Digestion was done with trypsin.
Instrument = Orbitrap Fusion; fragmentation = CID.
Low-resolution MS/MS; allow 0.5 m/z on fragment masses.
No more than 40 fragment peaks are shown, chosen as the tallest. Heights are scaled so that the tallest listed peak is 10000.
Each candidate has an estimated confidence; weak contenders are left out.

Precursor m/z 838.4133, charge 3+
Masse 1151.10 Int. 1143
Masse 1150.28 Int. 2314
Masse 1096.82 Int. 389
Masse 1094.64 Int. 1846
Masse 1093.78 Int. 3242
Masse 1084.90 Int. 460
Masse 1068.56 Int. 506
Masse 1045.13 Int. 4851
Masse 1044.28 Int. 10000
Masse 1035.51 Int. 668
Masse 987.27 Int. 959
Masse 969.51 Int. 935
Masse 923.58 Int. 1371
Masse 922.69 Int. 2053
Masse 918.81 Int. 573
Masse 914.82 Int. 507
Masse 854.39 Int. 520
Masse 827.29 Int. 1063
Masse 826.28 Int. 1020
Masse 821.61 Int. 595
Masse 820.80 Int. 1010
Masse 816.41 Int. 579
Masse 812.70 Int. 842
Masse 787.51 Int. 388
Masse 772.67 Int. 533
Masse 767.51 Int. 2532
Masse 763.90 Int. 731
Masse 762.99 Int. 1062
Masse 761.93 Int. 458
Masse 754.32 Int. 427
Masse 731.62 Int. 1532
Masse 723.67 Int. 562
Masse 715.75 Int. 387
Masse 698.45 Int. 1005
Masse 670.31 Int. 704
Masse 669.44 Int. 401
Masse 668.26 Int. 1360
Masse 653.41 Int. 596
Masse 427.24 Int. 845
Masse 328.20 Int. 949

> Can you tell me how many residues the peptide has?
Residues: 23.

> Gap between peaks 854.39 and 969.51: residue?
The distance between the peaks is 115.12, which fits the residue mass of aspartate (D), 115.03.

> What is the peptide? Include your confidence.
DVLVNEYGVEGNRVDSVGYGESR - very high

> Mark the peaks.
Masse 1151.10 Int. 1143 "unassigned"
Masse 1150.28 Int. 2314 "y21++"
Masse 1096.82 Int. 389 "unassigned"
Masse 1094.64 Int. 1846 "unassigned"
Masse 1093.78 Int. 3242 "y20++"
Masse 1084.90 Int. 460 "unassigned"
Masse 1068.56 Int. 506 "y10"
Masse 1045.13 Int. 4851 "unassigned"
Masse 1044.28 Int. 10000 "y19++"
Masse 1035.51 Int. 668 "unassigned"
Masse 987.27 Int. 959 "y18++"
Masse 969.51 Int. 935 "y9"
Masse 923.58 Int. 1371 "unassigned"
Masse 922.69 Int. 2053 "y17++"
Masse 918.81 Int. 573 "unassigned"
Masse 914.82 Int. 507 "unassigned"
Masse 854.39 Int. 520 "y8"
Masse 827.29 Int. 1063 "unassigned"
Masse 826.28 Int. 1020 "unassigned"
Masse 821.61 Int. 595 "unassigned"
Masse 820.80 Int. 1010 "unassigned"
Masse 816.41 Int. 579 "b7-NH3"
Masse 812.70 Int. 842 "y15++"
Masse 787.51 Int. 388 "unassigned"
Masse 772.67 Int. 533 "unassigned"
Masse 767.51 Int. 2532 "y7"
Masse 763.90 Int. 731 "unassigned"
Masse 762.99 Int. 1062 "y14++"
Masse 761.93 Int. 458 "unassigned"
Masse 754.32 Int. 427 "unassigned"
Masse 731.62 Int. 1532 "unassigned"
Masse 723.67 Int. 562 "unassigned"
Masse 715.75 Int. 387 "unassigned"
Masse 698.45 Int. 1005 "y13++"
Masse 670.31 Int. 704 "b6"
Masse 669.44 Int. 401 "y6 M+1"
Masse 668.26 Int. 1360 "y6"
Masse 653.41 Int. 596 "unassigned"
Masse 427.24 Int. 845 "b4"
Masse 328.20 Int. 949 "b3"

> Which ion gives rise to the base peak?
m/z 1044.28 represents y19++, namely the last 19 residues (NEYGVEGNRVDSVGYGESR), charge 2+.

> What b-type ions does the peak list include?
b3, b4 and b6.

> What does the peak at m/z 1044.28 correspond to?
m/z 1044.28 corresponds to y19++, i.e. the last 19 residues (NEYGVEGNRVDSVGYGESR), charge 2+.